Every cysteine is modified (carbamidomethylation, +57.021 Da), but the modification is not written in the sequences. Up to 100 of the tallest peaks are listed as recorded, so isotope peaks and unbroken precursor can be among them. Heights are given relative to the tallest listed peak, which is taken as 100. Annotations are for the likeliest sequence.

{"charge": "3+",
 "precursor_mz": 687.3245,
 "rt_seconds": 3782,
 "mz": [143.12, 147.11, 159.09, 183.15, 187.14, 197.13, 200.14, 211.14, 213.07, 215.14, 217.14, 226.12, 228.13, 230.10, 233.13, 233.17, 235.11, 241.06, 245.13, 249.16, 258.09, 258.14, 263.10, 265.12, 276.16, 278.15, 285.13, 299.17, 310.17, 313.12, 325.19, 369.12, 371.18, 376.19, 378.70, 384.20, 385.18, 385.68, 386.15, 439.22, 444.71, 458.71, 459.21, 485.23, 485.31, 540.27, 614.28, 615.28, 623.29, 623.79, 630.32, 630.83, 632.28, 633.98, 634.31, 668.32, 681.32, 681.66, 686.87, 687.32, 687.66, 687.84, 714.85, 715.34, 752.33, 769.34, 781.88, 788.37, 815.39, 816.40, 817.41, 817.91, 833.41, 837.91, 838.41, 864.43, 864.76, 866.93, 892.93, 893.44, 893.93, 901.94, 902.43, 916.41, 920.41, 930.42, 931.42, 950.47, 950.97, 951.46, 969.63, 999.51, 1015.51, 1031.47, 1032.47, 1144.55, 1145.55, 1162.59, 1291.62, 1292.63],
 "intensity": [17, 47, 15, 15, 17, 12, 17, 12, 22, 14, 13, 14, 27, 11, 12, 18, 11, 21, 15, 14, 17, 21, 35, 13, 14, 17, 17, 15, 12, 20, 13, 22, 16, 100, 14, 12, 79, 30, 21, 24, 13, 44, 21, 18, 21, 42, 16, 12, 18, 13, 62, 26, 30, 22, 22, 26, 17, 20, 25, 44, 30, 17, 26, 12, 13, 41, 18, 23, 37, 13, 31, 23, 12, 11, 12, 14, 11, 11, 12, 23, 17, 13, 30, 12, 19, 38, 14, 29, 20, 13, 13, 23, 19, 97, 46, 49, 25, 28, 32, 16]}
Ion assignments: 147.11 y1; 187.14 int(LT-CO); 197.13 int(LT-H2O); 200.14 int(QV-CO); 215.14 int(LT); 226.12 int(PQ); 228.13 int(QV); 230.10 a2; 235.11 int(DF-CO); 258.09 b2; 258.14 y2-H2O; 263.10 int(DF); 265.12 int(TY); 325.19 int(PQV); 369.12 b3-NH3; 384.20 int(VFH); 385.18 b6 2+; 385.68 b6 2+ 13C; 386.15 b3; 439.22 y3; 458.71 b7 2+; 459.21 b7 2+ 13C; 540.27 y4; 614.28 b5-H2O; 615.28 b5-H2O 13C; 623.29 b10 2+; 623.79 b10 2+ 13C; 632.28 b5; 633.98 y15 3+; 634.31 y15 3+ 13C; 668.32 y5; 681.32 parent-H2O 3+; 681.66 parent-H2O 3+ 13C; 687.32 parent 3+; 714.85 y11 2+; 769.34 b6; 788.37 y12 2+; 815.39 y6; 816.40 y6 13C; 837.91 y13 2+; 838.41 y13 2+ 13C; 892.93 y14-H2O 2+; 893.44 y14-NH3 2+; 893.93 y14-NH3 2+ 13C; 901.94 y14 2+; 916.41 b7; 930.42 y7; 931.42 y7 13C; 950.47 y15 2+; 950.97 y15 2+ 13C; 1031.47 y8; 1032.47 y8 13C; 1144.55 y9; 1145.55 y9 13C; 1291.62 y10; 1292.63 y10 13C
Best hit: CPQVFHFLTDFQTYEK
ID confidence: 0.99
Modifications: only the fixed ones | Formula: C96H134N22O27S | Precursor mass error: +0.4 ppm | Matched intensity: 61% | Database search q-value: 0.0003 | Organism: Psylliodes chrysocephalus | Neutral mass: 2058.952 Da | Residues whose order the peaks leave open: Y14-E15

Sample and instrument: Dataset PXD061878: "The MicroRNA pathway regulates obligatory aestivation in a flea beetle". The biological material was derived from Psylliodes chrysocephalus. Sample details: material: whole body, adult females (pool of 4). Enzymatic digestion was performed using trypsin. Acquisition details: instrument Q Exactive, fragmentation HCD.